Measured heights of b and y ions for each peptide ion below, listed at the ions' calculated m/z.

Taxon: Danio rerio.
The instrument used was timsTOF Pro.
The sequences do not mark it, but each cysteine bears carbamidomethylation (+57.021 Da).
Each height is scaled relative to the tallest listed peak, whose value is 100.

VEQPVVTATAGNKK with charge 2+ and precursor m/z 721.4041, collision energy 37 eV
229.118	8	b_2
275.208	26	y_2
357.177	100	b_3
389.251	59	y_3
446.272	100	y_4
454.230	54	b_4
517.309	52	y_5
553.298	57	b_5
618.357	34	y_6
652.366	16	b_6
689.394	36	y_7
790.442	76	y_8
889.510	49	y_9
988.579	30	y_10
1085.631	54	y_11
1213.690	22	y_12

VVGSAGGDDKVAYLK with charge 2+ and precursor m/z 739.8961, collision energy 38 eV
199.144	57	b_2
256.166	59	b_3
260.197	49	y_2
343.198	79	b_4
414.235	9	b_5
423.260	100	y_3
471.256	32	b_6
494.297	46	y_4
528.278	45	b_7
593.366	34	y_5
643.305	23	b_8
721.461	80	y_6
758.332	19	b_9
836.488	47	y_7
886.427	25	b_10
951.515	12	y_8
985.495	38	b_11
1008.536	22	y_9
1056.532	9	b_12
1065.557	64	y_10
1136.595	45	y_11
1223.627	44	y_12
1280.648	10	y_13
1332.679	77	b_14

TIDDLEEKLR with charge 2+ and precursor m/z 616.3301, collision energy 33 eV
215.139	16	b_2
288.203	24	y_2
330.166	40	b_3
416.298	65	y_3
445.193	67	b_4
545.341	63	y_4
558.277	31	b_5
674.383	70	y_5
687.320	18	b_6
787.467	77	y_6
816.362	26	b_7
902.494	63	y_7
944.457	27	b_8
1017.521	100	y_8
1057.541	5	b_9
1130.605	15	y_9

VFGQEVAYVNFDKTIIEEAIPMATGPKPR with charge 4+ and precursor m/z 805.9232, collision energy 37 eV
247.144	28	b_2
272.172	9	y_2
277.674	12	y_5 2+
304.166	18	b_3
328.198	24	y_6 2+
363.716	25	y_7 2+
400.267	6	y_3
429.237	18	y_8 2+
432.224	17	b_4
477.763	100	y_9 2+
497.319	17	y_4
534.305	16	y_10 2+
554.341	14	y_5
561.267	12	b_5
569.824	13	y_11 2+
634.345	9	y_12 2+
655.389	17	y_6
660.335	5	b_6
698.866	19	y_13 2+
726.426	21	y_7
731.372	11	b_7
749.372	14	b_13 2+
755.408	17	y_14 2+
799.896	2	b_14 2+
811.950	11	y_15 2+
856.438	6	b_15 2+
857.466	11	y_8
862.474	9	y_16 2+
894.436	4	b_8
912.980	7	b_16 2+
926.522	5	y_17 2+
954.519	15	y_9
977.501	19	b_17 2+
984.035	2	y_18 2+
993.504	11	b_9
1042.023	10	b_18 2+
1067.603	2	y_10
1077.541	5	b_19 2+
1107.547	11	b_10
1114.591	12	y_20 2+
1138.640	5	y_11
1164.125	7	y_21 2+
1245.657	2	y_22 2+
1267.683	2	y_12
1281.175	5	y_23 2+

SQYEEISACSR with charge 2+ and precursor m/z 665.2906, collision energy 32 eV
262.151	65	y_2
379.161	60	b_3
422.182	53	y_3
493.219	65	y_4
508.204	91	b_4
580.251	70	y_5
693.335	100	y_6
822.377	26	y_7
837.362	72	b_7
951.420	23	y_8
1114.483	77	y_9

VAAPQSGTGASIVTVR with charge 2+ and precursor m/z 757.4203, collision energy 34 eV
274.187	24	y_2
339.203	35	b_4
375.235	43	y_3
467.261	39	b_5
474.303	61	y_4
554.293	45	b_6
587.388	20	y_5
611.315	35	b_7
674.420	100	y_6
712.362	43	b_8
745.457	44	y_7
769.384	9	b_9
802.478	62	y_8
903.526	63	y_9
960.547	44	y_10
1040.537	21	b_12
1047.579	35	y_11
1175.638	38	y_12
1272.691	17	y_13

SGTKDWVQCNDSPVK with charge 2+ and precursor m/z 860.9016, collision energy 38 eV
343.234	74	y_3
374.203	40	b_4
430.266	100	y_4
489.230	95	b_5
545.293	61	y_5
659.336	35	y_6
675.310	39	b_6
774.378	46	b_7
819.367	65	y_7
902.437	23	b_8
947.425	25	y_8
1046.494	37	y_9
1232.573	20	y_10
1291.537	22	b_11
1347.600	9	y_11

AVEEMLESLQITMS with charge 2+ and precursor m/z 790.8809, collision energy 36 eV
300.155	100	b_3
338.138	66	y_3
429.198	76	b_4
451.222	44	y_4
560.238	78	b_5
579.281	68	y_5
673.323	63	b_6
692.365	13	y_6
779.397	13	y_7
802.365	60	b_7
889.397	66	b_8
908.439	16	y_8
1002.481	13	b_9
1021.523	26	y_9
1130.540	35	b_10
1152.564	44	y_10
1243.624	99	b_11

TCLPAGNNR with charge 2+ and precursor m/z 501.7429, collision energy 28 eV
262.086	20	b_2
375.170	69	b_3
460.226	11	y_4
531.263	11	y_5
628.316	88	y_6
741.400	100	y_7

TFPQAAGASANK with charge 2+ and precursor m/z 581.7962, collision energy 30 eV
249.123	20	b_2
332.193	67	y_3
419.225	88	y_4
547.283	50	y_6
618.321	100	y_7
673.330	40	b_7
689.358	88	y_8
817.416	38	y_9
914.469	62	y_10

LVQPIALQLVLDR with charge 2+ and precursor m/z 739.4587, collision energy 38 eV
213.160	26	b_2
290.146	27	y_2
341.218	99	b_3
403.230	45	y_3
438.271	7	b_4
502.298	66	y_4
551.355	22	b_5
615.382	40	y_5
622.392	25	b_6
735.476	23	b_7
743.441	44	y_6
856.525	81	y_7
863.535	2	b_8
927.562	42	y_8
976.619	12	b_9
1040.646	10	y_9
1075.687	2	b_10
1137.699	100	y_10
1265.758	2	y_11

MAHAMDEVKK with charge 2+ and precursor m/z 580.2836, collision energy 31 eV
275.208	38	y_2
340.144	38	b_3
411.181	55	b_4
542.221	17	b_5
618.346	64	y_5
657.248	96	b_6
749.386	43	y_6
786.291	21	b_7
820.423	62	y_7
885.359	17	b_8
957.482	38	y_8
1013.454	100	b_9

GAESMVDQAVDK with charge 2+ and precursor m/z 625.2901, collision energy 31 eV
258.108	77	b_3
262.140	37	y_2
345.140	26	b_4
361.208	32	y_3
432.245	100	y_4
476.181	19	b_5
560.304	16	y_5
575.249	23	b_6
675.331	50	y_6
690.276	26	b_7
774.399	28	y_7
889.372	7	b_9
905.440	40	y_8
992.472	83	y_9
1121.514	22	y_10

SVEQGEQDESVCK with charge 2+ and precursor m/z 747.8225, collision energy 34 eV
406.212	40	y_3
493.244	100	y_4
622.286	23	y_5
865.372	40	y_7
994.415	20	y_8
1051.436	12	y_9
1179.495	38	y_10
1308.537	36	y_11